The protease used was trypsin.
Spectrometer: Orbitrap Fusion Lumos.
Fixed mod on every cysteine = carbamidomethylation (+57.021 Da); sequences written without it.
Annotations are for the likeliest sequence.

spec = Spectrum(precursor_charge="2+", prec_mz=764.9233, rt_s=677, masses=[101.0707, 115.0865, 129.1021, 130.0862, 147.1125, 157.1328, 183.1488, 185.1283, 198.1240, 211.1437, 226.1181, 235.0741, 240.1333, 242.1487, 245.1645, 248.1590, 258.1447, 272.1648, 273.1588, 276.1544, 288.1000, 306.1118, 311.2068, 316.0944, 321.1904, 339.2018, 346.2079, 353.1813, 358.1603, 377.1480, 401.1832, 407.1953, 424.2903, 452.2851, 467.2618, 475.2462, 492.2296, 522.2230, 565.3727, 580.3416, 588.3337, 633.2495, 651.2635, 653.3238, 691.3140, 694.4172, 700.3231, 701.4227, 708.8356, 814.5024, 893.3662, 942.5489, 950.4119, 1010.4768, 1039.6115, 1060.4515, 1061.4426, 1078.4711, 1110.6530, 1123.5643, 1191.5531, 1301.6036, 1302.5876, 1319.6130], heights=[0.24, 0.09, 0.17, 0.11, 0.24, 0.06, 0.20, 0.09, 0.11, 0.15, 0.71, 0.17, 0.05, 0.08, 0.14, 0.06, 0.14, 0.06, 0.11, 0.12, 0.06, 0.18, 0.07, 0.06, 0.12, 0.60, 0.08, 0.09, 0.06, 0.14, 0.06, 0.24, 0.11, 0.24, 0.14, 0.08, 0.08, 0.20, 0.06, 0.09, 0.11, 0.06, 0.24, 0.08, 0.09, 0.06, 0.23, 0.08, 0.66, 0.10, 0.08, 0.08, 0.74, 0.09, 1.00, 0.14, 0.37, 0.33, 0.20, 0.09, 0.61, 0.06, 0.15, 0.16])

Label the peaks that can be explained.
101.0707: Q immonium
129.1021: y1-18
130.0862: y1-17
147.1125: y1
157.1328: a2
185.1283: b2
226.1181: APG internal
242.1487: GAL internal
258.1447: y2-17
288.1000: ASM(+15.99)-18 internal
306.1118: ASM(+15.99) internal
339.2018: PGAL internal
346.2079: y3
377.1480: ASM(+15.99)A internal
401.1832: b4-18
452.2851: PGALL internal
475.2462: y4
565.3727: PGALLL internal
588.3337: y5
701.4227: y6
814.5024: y7
1039.6115: y10
1110.6530: y11

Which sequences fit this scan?
IASM(+15.99)APGALLLEAQK, probability 0.99

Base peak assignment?
What appears at m/z 1039.6115 is y10, namely the last 10 residues (PGALLLEAQK), charge 1+.

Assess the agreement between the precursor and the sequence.
The m/z should be 764.9238 in theory, so the error is -0.7 ppm.

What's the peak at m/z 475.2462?
The ion y4 gives the peak at m/z 475.2462; it corresponds to the last 4 residues (EAQK), charge 1+.

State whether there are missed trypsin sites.
No missed cleavages.